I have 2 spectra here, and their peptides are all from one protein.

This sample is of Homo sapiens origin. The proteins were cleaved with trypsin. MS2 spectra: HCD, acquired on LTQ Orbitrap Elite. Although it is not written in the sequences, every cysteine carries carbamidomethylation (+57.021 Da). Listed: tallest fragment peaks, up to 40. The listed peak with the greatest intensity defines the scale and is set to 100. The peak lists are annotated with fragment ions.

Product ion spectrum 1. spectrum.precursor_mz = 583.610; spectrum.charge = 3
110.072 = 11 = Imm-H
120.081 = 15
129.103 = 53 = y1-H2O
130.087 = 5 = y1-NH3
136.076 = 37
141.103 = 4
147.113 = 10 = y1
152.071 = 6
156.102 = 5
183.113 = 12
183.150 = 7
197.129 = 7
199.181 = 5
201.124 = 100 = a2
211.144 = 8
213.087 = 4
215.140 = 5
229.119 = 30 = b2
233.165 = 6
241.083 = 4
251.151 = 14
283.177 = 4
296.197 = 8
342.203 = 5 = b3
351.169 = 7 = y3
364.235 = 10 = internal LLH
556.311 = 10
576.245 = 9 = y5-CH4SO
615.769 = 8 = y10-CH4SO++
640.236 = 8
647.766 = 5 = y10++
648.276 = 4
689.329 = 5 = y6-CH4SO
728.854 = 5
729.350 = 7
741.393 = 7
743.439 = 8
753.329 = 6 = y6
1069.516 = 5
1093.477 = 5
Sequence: DLLLHM[Oxidation]QELCEGM[Oxidation]K, secure, 99%

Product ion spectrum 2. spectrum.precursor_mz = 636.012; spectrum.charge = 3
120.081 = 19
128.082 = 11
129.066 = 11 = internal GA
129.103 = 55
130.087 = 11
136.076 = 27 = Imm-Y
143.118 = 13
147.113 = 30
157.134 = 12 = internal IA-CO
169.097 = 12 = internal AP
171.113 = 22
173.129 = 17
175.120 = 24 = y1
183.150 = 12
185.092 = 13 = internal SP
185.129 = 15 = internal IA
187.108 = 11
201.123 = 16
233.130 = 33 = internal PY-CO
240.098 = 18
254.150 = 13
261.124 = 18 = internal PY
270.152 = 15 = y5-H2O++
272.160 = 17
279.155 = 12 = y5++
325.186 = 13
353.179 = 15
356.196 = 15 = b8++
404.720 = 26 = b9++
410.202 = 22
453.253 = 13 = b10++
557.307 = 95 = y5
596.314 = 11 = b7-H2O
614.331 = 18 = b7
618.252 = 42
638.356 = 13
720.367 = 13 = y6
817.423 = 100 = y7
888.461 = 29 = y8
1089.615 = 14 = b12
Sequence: AKGAQASPPPIAPYPSPTR, secure, 98%

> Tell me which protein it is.
Inhibitor of nuclear factor kappa-B kinase subunit epsilon (IKBKE, Q14164).

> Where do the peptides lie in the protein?
AKGAQASPPPIAPYPSPTR (658-676), DLLLHMQELCEGMK (678-691).

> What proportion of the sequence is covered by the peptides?
covered=33; length=716 residues; coverage=5%